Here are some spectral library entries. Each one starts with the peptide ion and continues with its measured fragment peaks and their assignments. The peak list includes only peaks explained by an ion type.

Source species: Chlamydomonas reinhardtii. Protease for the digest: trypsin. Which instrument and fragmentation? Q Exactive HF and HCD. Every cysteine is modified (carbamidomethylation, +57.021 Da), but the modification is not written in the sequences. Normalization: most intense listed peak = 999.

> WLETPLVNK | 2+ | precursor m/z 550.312
129.102	382	y_1-H2O
130.086	192	y_1-NH3
147.113	380	y_1
159.092	999	W immonium
244.129	63	y_2-NH3
261.156	494	y_2
272.176	803	a_2
300.172	119	b_2
310.211	151	internal-PLV
312.190	82	internal-TPL
360.223	189	y_3
424.257	57	internal-PLVN
441.237	48	internal-LETP
473.308	51	y_4
553.335	83	y_5-NH3
570.361	527	y_5
671.409	138	y_6
782.449	140	y_7-H2O
800.448	265	y_7
Assignment confidence: 99%

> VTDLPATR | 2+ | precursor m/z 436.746
112.087	88	R-NH3 immonium
158.092	162	y_1-NH3
173.128	566	a_2
175.119	910	y_1
183.113	203	b_2-H2O
201.123	405	b_2
222.632	131	y_4++
258.155	123	y_2-H2O
259.139	70	y_2-NH3
276.165	56	y_2
298.140	484	b_3-H2O
316.151	181	b_3
347.204	66	y_3
427.229	154	y_4-NH3
444.256	999	y_4
539.328	73	y_5-H2O
557.340	590	y_5
672.366	630	y_6
773.413	291	y_7
Assignment confidence: 99%

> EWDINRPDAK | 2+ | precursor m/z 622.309
101.108	37	K immonium
102.055	73	a_1
112.087	24	R-NH3 immonium
129.102	512	y_1-H2O
129.112	28	R immonium
130.086	274	y_1-NH3
147.113	386	y_1
159.092	147	W immonium
200.139	167	y_2-H2O
201.124	146	y_2-NH3
213.087	28	internal-PD
218.150	999	y_2
271.152	39	internal-NR
284.125	49	internal-PDA
288.134	472	a_2
298.118	453	b_2-H2O
302.113	40	internal-WD
316.129	39	b_2
333.176	24	y_3
384.234	38	internal-INR
407.231	105	y_7++
412.219	90	y_4-H2O
413.146	242	b_3-H2O
430.228	150	y_4
431.156	81	b_3
464.745	57	y_8++
483.231	85	internal-NRPD
549.269	48	y_9-NH3++
557.784	93	y_9++
569.303	24	y_5-NH3
586.331	119	y_5
613.301	221	precursor-H2O++
682.356	66	y_6-H2O
700.373	387	y_6
795.448	36	y_7-H2O
813.459	314	y_7
911.465	100	y_8-NH3
928.485	705	y_8
1008.453	360	b_8-H2O
1026.464	361	b_8
1079.484	22	b_9-H2O
1080.475	34	b_9-NH3
Assignment confidence: 99%

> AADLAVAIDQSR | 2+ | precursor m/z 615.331
101.071	93	Q immonium
112.087	30	R-NH3 immonium
115.087	197	a_2
143.082	337	b_2
143.118	66	internal-AV-CO
157.133	62	internal-LA-CO
171.113	136	internal-AV
175.119	266	y_1
185.129	148	internal-LA
187.071	51	internal-AD
201.123	187	internal-DL-CO
229.118	145	internal-DL
242.150	57	internal-AVA
245.124	45	y_2-NH3
258.109	999	b_3
262.152	67	y_2
284.197	37	internal-LAV
300.155	317	internal-ADL
343.198	183	a_4
353.182	38	b_4-H2O
357.176	42	internal-IDQ
371.192	308	b_4
373.181	51	y_3-NH3
390.209	379	y_3
399.227	34	internal-DLAV
414.236	89	a_5
424.218	34	b_5-H2O
428.213	45	internal-AIDQ
442.228	221	b_5
488.210	29	y_4-NH3
505.237	236	y_4
541.299	64	b_6
618.321	328	y_5
689.357	862	y_6
770.413	66	y_7-H2O
771.400	38	y_7-NH3
788.426	835	y_7
859.462	619	y_8
972.544	71	y_9
1087.580	84	y_10
Assignment confidence: 99%